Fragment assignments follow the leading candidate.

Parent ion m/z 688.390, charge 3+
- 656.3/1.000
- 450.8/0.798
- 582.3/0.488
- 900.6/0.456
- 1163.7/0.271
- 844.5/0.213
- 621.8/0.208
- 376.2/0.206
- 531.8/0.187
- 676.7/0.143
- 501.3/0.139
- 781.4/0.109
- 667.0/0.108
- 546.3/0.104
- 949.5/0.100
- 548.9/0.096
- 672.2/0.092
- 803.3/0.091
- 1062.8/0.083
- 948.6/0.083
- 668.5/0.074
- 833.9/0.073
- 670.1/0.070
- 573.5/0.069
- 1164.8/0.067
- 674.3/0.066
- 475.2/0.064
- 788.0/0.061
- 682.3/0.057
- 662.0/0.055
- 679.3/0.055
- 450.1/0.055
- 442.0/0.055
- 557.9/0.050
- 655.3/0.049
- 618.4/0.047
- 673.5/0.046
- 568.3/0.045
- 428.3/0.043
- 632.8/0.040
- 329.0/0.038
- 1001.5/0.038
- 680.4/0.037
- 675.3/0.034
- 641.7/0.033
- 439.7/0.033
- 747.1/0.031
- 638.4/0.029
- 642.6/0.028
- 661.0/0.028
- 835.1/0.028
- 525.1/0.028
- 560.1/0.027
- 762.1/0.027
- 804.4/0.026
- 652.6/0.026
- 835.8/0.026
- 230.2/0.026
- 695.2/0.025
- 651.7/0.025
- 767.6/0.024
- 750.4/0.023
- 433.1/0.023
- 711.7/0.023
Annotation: 376.2: y1 +K[TMT6plex]; 546.3: y2 +K[Acetyl]; 674.3: y3 +Q; 803.3: y4 +E; 900.6: y5 +P; 450.8: y5++; 1001.5: y6 +T; 501.3: y6++; 557.9: y7++ +L; 618.4: b3 +[TMT6plex]-PYQ; 781.4: b4 +Y; 949.5: b6 +PA; 475.2: b6++; 1062.8: b7 +L; 531.8: b7++; 1163.7: b8 +T; 582.3: b8++; 844.5: b12++; 656.3: y3-H2O; 548.9: y7-H2O++; 621.8: b9-H2O++; 675.3: y3 isotope; 804.4: y4 isotope; 1164.8: b8 isotope
Likeliest peptide: [TMT6plex]-PYQYPALTPEQK[Acetyl]K[TMT6plex]
Match confidence: 0.99
Runners-up: none in contention
Modifications: a TMT 6/10/11-plex tag on the N-terminus, acetylation on K12 and a TMT 6/10/11-plex tag on K13 | Formula: C91[13C]8H153N19[15N]2O26 | Calculated monoisotopic mass: 2062.1505 Da | Share of listed intensity explained: 73% | Backbone bonds with an ion: 9 of 12 | Protein match: Fructose-bisphosphate aldolase A (ALDOA, P04075) | Position in protein: 2-14 | Protein's organism: Homo sapiens | Order not shown by the fragments: P1-Q3, P5-A6

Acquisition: The biological material was derived from Homo sapiens. The sample: material: cells; health: high grade serous ovarian cancer; extract: acetyl-lysine peptide enrichment (acetylome); multiplexed conditions: cell line pairs (platinum-sensitive and resistant), carboplatin 8 h, 24 h or vehicle, plus bridge channel. Enzyme used for proteolysis: trypsin. Spectra were acquired by CID fragmentation; the instrument was Orbitrap Fusion. The fragment scans are low resolution (about ±0.5 m/z).